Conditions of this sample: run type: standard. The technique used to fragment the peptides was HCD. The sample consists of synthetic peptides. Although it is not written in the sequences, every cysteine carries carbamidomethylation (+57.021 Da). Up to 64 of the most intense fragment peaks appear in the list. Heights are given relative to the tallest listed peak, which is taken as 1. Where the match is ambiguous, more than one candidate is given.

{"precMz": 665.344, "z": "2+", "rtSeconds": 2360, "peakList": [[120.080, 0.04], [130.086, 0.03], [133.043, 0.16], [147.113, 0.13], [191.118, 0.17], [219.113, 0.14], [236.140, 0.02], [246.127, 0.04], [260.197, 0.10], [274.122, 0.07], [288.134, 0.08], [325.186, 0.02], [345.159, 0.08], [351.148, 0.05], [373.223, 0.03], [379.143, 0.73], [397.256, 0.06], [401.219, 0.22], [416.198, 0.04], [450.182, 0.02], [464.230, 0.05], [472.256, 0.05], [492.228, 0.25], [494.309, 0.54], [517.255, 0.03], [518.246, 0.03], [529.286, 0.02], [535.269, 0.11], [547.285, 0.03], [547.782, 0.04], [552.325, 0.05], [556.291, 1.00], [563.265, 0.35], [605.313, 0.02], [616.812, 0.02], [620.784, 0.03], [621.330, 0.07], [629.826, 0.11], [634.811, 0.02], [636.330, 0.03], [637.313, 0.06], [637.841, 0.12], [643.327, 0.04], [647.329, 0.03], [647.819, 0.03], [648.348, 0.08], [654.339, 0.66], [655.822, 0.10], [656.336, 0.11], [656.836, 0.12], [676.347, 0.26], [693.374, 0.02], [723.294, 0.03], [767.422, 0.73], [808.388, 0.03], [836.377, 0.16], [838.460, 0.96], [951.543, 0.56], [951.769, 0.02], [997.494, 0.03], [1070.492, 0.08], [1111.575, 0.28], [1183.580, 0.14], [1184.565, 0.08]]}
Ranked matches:
- AFCLALCPHLK [firm]
Measured neutral mass: 1328.673 Da
Residues the ladder does not order: none
Peak annotations:
imm(F) 120.080
y1-NH3 130.086
imm(C(cam)) 133.043
y1 147.113
a2 191.118
b2 219.113
internal CL-CO 246.127
y2 260.197
internal CL 274.122
internal CLA 345.159
a3 351.148
b3 379.143
y3 397.256
a4 464.230
b4 492.228
y4 494.309
a5 535.269
y9-NH3 2+ 547.782
y9 2+ 556.291
b5 563.265
y10 2+ 629.826
y5-NH3 637.313
y5 654.339
p-H2O 2+ 656.336
p-NH3 2+ 656.836
b6 676.347
y6 767.422
a7 808.388
b7 836.377
y7 838.460
y8 951.543
b9 1070.492
y9 1111.575
b10 1183.580